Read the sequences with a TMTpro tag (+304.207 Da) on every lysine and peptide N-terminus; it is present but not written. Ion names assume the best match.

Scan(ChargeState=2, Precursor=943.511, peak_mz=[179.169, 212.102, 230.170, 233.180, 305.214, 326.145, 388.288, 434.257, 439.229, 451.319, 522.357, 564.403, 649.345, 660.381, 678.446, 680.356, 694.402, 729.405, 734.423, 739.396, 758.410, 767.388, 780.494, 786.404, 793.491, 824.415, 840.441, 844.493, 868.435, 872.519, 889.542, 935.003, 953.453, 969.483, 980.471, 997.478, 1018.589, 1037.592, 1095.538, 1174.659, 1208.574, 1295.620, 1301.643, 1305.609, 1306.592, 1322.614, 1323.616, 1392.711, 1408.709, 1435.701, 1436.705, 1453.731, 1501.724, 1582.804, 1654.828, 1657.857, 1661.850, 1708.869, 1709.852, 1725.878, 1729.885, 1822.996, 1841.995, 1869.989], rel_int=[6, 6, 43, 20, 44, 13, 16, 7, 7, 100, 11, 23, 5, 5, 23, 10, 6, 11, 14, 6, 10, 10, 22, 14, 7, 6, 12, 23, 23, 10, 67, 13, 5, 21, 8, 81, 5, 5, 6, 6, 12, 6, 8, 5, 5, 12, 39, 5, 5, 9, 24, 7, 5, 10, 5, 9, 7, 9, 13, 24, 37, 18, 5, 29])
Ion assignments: 212.102 = internal PN; 305.214 = intact tag; 326.145 = internal PNN; 439.229 = internal PNNL; 451.319 = y_1; 564.403 = y_2; 678.446 = y_3; 680.356 = b_3; 739.396 = a_4; 767.388 = b_4; 840.441 = a_5; 868.435 = b_5; 872.519 = y_5-NH3; 889.542 = y_5; 935.003 = parent-NH3++; 969.483 = a_6; 997.478 = b_6; 1018.589 = y_6; 1208.574 = b_8; 1322.614 = b_9; 1435.701 = b_10
Proposed peptides:
1) Q(-17.03)TYSTEPNNLK, probability 0.65

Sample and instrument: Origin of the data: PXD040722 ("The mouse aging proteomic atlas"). Organism of origin: Mus musculus. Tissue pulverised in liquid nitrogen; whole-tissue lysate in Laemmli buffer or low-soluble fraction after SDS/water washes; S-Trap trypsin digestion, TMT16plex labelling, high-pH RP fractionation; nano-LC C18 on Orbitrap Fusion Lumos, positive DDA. The digesting enzyme was trypsin. These spectra were measured on Orbitrap Fusion Lumos.